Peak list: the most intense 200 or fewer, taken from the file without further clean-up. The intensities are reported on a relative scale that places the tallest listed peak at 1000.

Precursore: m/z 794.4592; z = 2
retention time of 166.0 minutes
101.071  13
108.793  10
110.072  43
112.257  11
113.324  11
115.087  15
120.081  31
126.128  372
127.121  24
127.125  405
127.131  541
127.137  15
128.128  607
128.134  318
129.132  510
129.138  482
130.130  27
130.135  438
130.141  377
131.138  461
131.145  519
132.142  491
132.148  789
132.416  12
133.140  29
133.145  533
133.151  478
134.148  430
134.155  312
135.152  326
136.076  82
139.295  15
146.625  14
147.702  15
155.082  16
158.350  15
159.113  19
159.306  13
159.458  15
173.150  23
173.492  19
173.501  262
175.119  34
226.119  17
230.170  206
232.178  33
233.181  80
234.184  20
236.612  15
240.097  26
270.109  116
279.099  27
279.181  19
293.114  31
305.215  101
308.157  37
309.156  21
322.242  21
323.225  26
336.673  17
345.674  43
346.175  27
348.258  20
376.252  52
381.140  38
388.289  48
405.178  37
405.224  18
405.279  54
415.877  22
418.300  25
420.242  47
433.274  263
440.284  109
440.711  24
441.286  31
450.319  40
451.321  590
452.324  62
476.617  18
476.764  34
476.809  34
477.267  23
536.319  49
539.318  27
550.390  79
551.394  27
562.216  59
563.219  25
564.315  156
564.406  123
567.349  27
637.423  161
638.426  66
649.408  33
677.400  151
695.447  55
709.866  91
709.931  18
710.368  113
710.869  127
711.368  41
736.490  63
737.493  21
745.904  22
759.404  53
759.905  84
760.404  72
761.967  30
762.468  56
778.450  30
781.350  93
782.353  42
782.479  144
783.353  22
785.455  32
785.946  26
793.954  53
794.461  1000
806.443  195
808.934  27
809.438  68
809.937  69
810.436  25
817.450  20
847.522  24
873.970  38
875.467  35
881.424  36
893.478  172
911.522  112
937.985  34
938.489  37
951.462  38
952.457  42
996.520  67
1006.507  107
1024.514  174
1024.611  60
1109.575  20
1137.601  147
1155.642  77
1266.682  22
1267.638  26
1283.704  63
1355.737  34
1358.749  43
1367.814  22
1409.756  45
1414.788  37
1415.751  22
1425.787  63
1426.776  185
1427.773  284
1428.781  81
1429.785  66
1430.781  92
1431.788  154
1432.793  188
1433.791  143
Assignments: 451.32: y1 +K(tmtpro); 564.41: y2 +I; 695.45: y3 +M; 782.48: y4 +S; 911.52: y5 +E; 1024.61: y6 +L; 1155.64: y7 +M; 433.27: b1 +(tmtpro)-Q; 564.32: b2 +M; 677.40: b3 +L; 806.44: b4 +E; 893.48: b5 +S; 1024.51: b6 +M; 1137.60: b7 +I; 875.47: b5-H2O; 1006.51: b6-H2O; 405.28: a1; 536.32: a2; 649.41: a3; 778.45: a4; 996.52: a6; 785.46: precursor-H2O^2+; 785.95: precursor-NH3^2+; 794.46: precursor^2+; 101.07: Imm-Q; 305.22: whole tag; 126.13: reporter; 127.12: reporter; 127.13: reporter; 127.13: reporter; 127.14: reporter; 128.13: reporter; 128.13: reporter; 129.13: reporter; 129.14: reporter; 130.13: reporter; 130.14: reporter; 130.14: reporter; 131.14: reporter; 131.15: reporter; 132.14: reporter; 132.15: reporter; 133.14: reporter; 133.15: reporter; 133.15: reporter; 134.15: reporter; 134.16: reporter; 135.15: reporter; 452.32: y1 M+1
First choice: (tmtpro)-QMLESMIK(tmtpro) - confident, 99%
Modifications: a TMTpro tag on the N-terminus and a TMTpro tag on K8
Formula: C57[13C]14H124N12[15N]4O19S2
Mass error: +1.1 ppm
Explained intensity: 69%
Bonds covered: 7 of 7
Protein match: Pyruvate kinase PKM (Pkm, P52480)
Residues: 329-336
Organism: Mus musculus
Cleavage: one end was not made by the enzyme
Residues whose order the peaks leave open: none

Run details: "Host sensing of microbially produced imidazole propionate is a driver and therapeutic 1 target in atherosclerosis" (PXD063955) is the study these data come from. Species of origin: Mus musculus. For digestion, trypsin was used. Measured on Orbitrap Fusion (HCD).